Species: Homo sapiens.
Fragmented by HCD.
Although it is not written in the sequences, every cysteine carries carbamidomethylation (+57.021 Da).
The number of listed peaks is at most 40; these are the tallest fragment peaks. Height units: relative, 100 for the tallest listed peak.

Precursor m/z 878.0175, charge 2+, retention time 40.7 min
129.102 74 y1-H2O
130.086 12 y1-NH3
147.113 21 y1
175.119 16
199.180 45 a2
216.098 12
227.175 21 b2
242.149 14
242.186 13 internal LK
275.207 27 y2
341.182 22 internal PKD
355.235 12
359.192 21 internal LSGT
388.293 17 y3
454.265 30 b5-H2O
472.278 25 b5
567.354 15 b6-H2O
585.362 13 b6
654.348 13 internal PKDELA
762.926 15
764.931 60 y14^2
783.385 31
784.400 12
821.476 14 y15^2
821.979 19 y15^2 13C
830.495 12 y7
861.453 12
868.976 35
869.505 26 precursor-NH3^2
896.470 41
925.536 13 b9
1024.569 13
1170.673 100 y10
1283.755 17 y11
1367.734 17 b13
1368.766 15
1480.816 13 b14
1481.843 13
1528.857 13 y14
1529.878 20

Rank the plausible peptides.
ILSGTLPKDELAELKK
Reliability: 99%

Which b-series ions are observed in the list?
b2, b5, b6, b9, b13 and b14.

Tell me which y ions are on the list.
y1, y2, y3, y7, y10, y11, y14 and y15.

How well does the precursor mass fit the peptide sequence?
Using the theoretical m/z of 878.0168, one obtains an error of +0.9 ppm.